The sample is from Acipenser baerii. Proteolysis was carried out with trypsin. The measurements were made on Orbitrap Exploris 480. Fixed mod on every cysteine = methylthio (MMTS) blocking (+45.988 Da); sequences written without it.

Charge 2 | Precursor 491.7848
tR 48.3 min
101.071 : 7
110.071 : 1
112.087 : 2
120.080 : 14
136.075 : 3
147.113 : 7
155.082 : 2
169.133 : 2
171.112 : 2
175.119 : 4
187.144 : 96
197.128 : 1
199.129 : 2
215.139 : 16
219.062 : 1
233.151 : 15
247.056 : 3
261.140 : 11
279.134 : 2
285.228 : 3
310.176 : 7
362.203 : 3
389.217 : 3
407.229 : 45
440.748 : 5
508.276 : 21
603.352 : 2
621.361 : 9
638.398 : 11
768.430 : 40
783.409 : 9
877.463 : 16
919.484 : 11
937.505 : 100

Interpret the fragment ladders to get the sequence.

Precursor m/z 491.7848 at 2+ works out to 981.555 Da neutral mass.

y series, reading in from the C-terminus, initial value water plus a proton (19.018):
y1 147.113: +128.095 = K
y2 310.176: +163.063 = Y
y3 407.229: +97.053 = P
y4 508.276: +101.047 = T
y5 621.361: +113.085 = L/I
y6 768.430: +147.069 = F
Intact peptide (MH+) less the final y ion: 214.13 = a gap that could be L/I + T

Beginning at a proton (1.007), read the b ions from the N-terminus:
b2 215.139: +214.132 = a gap that could be L/I + T
b3 362.203: +147.064 = F

These singly charged ions give only part of the sequence: (214.132 Da)FLTPYK. L stands for leucine or isoleucine, which have the same mass.

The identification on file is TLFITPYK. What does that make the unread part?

The gap of 214.132 is TL, calculated 214.132.
Whole peptide: calculated 981.554 Da, measured 981.555.

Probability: 99%
Explained peaks: 120.080: imm. F, 136.075: imm. Y, 147.113: y1+, 187.144: a2+, 197.128: b2-H2O+, 215.139: b2+, 310.176: y2+, 362.203: b3+, 389.217: y3-H2O+, 407.229: y3+, 508.276: y4+, 603.352: y5-H2O+, 621.361: y5+, 768.430: y6+